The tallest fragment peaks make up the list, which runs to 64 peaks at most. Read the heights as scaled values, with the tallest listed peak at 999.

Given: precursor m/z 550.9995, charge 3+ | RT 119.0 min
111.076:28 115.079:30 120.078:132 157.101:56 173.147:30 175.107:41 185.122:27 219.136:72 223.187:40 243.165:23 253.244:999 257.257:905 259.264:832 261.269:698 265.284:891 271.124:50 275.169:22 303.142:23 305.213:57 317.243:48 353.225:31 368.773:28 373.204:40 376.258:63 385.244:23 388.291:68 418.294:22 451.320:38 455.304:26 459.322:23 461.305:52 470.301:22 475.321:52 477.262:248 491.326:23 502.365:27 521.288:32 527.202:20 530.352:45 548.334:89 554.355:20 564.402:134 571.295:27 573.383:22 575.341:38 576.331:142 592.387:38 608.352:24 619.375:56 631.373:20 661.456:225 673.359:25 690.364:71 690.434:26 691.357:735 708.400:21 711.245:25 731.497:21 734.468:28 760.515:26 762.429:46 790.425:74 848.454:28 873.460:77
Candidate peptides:
1) [TMTpro]-GDVDVTVPK[TMTpro]I - weak
2) [TMTpro]-GDVDVTVPK[TMTpro]L - weak
Leucine and isoleucine cannot be told apart here.
Observed mass: 1649.977 Da
Ion assignments, taking the likeliest candidate:
| m/z | ion |
|---|---|
| 691.357 | b4 |
| 477.262 | b2 |
| 661.456 | y3 |
| 576.331 | b3 |
| 564.402 | y2 |
| 548.334 | a3 |
| 873.460 | b6-18 |
| 790.425 | b5 |
| 305.213 | tag ion |
| 762.429 | a5 |

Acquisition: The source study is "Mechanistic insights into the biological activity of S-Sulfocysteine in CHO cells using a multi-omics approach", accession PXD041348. The analysed material came from Cricetulus griseus. Conditions of this sample: run type: fraction series; strain: CHO-K1 GS; material: cells; extract: tryptic peptides, high pH reversed-phase fraction; fraction: fraction 3. Digest: trypsin. Analysis was carried out on timsTOF Pro.